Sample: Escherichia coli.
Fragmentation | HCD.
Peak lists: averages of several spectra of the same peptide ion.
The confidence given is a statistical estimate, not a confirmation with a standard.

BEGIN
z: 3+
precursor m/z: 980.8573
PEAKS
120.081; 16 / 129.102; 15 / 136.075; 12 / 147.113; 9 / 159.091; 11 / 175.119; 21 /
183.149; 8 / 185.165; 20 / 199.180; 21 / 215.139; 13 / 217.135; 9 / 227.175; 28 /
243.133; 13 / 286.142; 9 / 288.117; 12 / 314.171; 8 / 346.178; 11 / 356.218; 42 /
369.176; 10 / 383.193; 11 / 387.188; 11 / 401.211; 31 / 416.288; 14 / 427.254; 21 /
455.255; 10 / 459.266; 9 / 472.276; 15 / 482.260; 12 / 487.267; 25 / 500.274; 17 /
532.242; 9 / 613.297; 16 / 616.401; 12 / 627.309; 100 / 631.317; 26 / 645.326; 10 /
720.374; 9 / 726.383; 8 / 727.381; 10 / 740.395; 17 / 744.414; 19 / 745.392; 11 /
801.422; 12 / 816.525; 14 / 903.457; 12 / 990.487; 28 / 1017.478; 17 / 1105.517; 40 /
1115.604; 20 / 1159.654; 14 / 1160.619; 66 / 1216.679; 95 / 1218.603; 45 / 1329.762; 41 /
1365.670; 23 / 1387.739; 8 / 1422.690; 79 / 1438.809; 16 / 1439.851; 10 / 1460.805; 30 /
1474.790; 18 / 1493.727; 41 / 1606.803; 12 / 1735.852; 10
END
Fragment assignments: y(1) 175.119, y(6) 720.374, y(10) 1160.619, y(13)^2 744.414, b(4) 427.254, b(13)^2 727.381, y(4)-18 472.276, y(7)-18 801.422, y(7)-18^2 401.211, a(2) 185.165, Imm-Y 136.075
Leading candidate: IVVDKEHYEVIAGVN(deam)IPMLVETLMAR (prob. 60%)